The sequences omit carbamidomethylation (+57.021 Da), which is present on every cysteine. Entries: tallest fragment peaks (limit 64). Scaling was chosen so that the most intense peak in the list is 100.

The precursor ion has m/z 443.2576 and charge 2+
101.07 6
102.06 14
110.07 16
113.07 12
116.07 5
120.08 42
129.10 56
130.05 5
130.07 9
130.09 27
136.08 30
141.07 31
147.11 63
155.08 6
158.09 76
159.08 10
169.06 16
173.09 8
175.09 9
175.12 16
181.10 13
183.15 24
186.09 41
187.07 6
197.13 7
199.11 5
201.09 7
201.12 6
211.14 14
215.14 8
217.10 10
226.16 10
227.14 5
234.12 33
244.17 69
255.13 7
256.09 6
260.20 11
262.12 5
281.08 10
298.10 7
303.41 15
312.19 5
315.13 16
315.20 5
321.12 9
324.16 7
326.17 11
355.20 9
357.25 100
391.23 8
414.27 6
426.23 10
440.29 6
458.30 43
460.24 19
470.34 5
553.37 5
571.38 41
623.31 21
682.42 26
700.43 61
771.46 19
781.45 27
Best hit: NAEITPIK [firm]
Theoretical neutral mass: 884.4967 Da | Error: +4.4 ppm | Intensity explained: 58% | Protein: HL08109p (Acaa, Q9VL70) | Protein positions: 202-209 | Neutral mass: 884.501 Da
Matched peaks: 147.11 = y1 +K, 260.20 = y2 +I, 357.25 = y3 +P, 458.30 = y4 +T, 571.38 = y5 +I, 700.43 = y6 +E, 771.46 = y7 +A, 186.09 = b2 +NA, 315.13 = b3 +E, 129.10 = y1-18, 130.09 = y1-17, 440.29 = y4-18, 553.37 = y5-18, 682.42 = y6-18, 169.06 = b2-17, 298.10 = b3-17, 158.09 = a2, 173.09 = internal-AE-28, 181.10 = internal-TP-18, 183.15 = internal-PI-28, 197.13 = internal-IT-18, 199.11 = internal-TP, 201.09 = internal-AE, 211.14 = internal-PI, 215.14 = internal-IT, 312.19 = internal-ITP, 102.06 = imm(E)

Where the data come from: Taxonomy: Drosophila melanogaster. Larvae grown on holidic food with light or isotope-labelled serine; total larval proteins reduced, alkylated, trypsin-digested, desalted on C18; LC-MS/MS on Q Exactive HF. Proteolytic enzyme: trypsin. Fragmentation was carried out by HCD.